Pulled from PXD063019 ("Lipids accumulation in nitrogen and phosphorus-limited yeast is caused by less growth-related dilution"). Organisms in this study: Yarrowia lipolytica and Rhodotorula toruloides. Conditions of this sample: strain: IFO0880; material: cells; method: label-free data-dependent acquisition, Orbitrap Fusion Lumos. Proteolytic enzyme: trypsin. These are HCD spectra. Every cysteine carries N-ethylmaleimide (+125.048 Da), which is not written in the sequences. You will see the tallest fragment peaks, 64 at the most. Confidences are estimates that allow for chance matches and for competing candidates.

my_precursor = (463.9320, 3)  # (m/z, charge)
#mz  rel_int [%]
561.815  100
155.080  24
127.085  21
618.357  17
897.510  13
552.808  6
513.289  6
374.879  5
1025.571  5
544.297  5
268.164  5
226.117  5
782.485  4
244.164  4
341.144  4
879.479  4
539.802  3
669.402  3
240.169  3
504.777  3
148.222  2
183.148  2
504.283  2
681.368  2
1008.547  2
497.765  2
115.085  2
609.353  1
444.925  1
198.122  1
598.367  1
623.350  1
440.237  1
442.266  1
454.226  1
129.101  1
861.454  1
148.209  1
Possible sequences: {"GPLPQDLARPTPK": "99%"}
Modified residues: none
Error: -2.5 ppm
Share of listed intensity explained: 91%
Cleavages seen: 10 of 12
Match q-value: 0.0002
Protein's organism: Rhodotorula toruloides
Order taken from the database: P10-T11, P12-K13
Fragment annotation: y2 at 244.16; y4 at 442.27; y5 at 598.37; y6 at 669.40; y7 at 782.49; y8 at 897.51; y9 at 1025.57; y9++ at 513.29; y10++ at 561.82; y10+++ at 374.88; y11++ at 618.36; y12+++ at 444.93; b2 at 155.08; b3 at 268.16; y1-H2O at 129.10; y9-NH3 at 1008.55; y9-H2O++ at 504.28; y9-NH3++ at 504.78; y10-H2O++ at 552.81; y11-H2O++ at 609.35; a2 at 127.09; a3 at 240.17; PQ-CO internal at 198.12; PQ internal at 226.12; PQD internal at 341.14; LPQD internal at 454.23; PQDLAR internal at 681.37